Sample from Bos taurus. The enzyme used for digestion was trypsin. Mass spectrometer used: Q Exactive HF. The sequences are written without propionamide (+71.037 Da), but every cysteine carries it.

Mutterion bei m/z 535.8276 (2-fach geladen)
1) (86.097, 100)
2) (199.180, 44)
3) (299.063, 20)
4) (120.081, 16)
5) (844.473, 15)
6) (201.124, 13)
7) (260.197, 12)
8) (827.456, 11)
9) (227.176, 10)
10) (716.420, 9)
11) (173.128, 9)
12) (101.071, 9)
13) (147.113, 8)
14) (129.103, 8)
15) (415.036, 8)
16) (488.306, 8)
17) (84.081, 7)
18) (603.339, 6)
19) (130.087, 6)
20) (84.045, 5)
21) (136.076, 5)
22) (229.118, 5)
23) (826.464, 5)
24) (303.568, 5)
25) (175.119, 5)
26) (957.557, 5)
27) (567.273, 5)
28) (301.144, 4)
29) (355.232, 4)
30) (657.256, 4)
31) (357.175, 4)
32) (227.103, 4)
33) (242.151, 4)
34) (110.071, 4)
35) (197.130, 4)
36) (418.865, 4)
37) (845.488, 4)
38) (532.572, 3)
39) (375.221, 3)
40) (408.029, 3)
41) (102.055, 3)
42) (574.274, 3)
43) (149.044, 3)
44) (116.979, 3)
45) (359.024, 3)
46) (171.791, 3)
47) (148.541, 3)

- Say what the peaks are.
  86.097 Imm-L/I, 199.180 a2, 844.473 y7, 201.124 internal LD-CO, 260.197 y2, 827.456 y7-NH3, 227.176 b2, 716.420 y6, 101.071 Imm-Q, 147.113 y1, 129.103 y1-H2O, 488.306 y4, 84.081 Imm-K-NH3, 603.339 y5, 130.087 y1-NH3, 84.045 Imm-Q-NH3, 229.118 internal LD, 826.464 y7-H2O, 957.557 y8, 355.232 b3, 357.175 internal QLD, 242.151 internal IQ, 375.221 y3

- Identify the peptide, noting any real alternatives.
  IIQLDLDLK
Reliability: 0.99

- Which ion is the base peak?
  mz=86.097; ion=Imm-L/I; description=the immonium ion of leucine or isoleucine

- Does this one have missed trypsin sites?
  Zero missed sites.

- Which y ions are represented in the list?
  y1, y2, y3, y4, y5, y6, y7 and y8.

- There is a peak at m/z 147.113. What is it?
  m/z 147.113 is labelled y1, which refers to the last residue (K), charge 1+.